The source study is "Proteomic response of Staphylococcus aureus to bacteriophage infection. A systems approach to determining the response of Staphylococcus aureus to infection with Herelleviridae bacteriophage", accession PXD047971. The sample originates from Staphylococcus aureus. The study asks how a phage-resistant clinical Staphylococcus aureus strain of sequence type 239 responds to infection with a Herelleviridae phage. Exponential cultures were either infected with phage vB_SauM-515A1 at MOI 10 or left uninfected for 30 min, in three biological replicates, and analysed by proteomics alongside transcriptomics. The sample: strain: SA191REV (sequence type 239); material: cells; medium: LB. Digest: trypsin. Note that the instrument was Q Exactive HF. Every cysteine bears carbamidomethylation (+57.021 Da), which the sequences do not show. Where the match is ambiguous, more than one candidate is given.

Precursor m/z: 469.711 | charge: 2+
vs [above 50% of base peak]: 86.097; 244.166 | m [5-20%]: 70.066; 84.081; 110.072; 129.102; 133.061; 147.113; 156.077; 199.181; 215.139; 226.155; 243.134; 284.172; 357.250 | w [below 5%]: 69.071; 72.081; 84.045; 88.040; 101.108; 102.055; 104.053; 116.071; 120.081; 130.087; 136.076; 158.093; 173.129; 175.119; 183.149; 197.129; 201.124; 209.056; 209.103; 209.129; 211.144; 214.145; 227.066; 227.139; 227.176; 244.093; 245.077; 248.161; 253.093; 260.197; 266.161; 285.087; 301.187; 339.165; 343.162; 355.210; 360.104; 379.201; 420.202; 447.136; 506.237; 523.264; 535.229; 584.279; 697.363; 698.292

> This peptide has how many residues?
It has 8 residues.

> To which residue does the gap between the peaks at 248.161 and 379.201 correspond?
The separation is 131.040, consistent with methionine (M) at residue mass 131.040.

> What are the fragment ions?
{"147.11": "y1", "248.16": "y2", "379.20": "y3", "201.12": "b2", "129.10": "y1-H2O", "130.09": "y1-NH3", "173.13": "a2", "360.10": "int. DED", "447.14": "int. SDED", "84.05": "E-H2O immonium", "84.08": "K-NH3 immonium", "86.10": "L/I immonium", "88.04": "D immonium", "101.11": "K immonium", "102.06": "E immonium", "104.05": "M immonium"}

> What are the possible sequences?
ISDEDMTK
Match confidence: very likely, 95%

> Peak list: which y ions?
y1, y2 and y3.